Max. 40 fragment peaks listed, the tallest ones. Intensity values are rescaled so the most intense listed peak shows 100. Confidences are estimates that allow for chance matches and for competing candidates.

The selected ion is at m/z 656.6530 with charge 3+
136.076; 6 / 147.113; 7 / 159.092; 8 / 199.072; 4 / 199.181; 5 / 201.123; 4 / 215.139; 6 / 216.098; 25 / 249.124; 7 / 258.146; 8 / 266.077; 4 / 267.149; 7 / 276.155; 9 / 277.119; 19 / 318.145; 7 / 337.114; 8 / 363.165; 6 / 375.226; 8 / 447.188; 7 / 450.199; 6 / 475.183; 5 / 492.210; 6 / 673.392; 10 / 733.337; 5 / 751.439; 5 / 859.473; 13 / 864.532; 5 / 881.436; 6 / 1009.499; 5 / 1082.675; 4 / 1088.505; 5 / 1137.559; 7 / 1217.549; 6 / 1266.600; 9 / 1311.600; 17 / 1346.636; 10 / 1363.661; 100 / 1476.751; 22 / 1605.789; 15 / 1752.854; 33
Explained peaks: nothing assigned
Best hit: not identified
Precursor neutral mass: 1966.937 Da

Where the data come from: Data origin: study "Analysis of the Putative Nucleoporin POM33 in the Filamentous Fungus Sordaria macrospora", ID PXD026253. The sample was prepared from Sordaria macrospora. Conditions of this sample: material: mycelium; medium: biomalt maize medium (BMM), liquid; time: 3 days growth; extract: anti-TagRFP-T pulldown, in-gel tryptic digest. Protease: trypsin. Instrument for these spectra: Q Exactive HF. Multiply charged fragments may be listed at their singly charged m/z, since the data were charge-deconvoluted.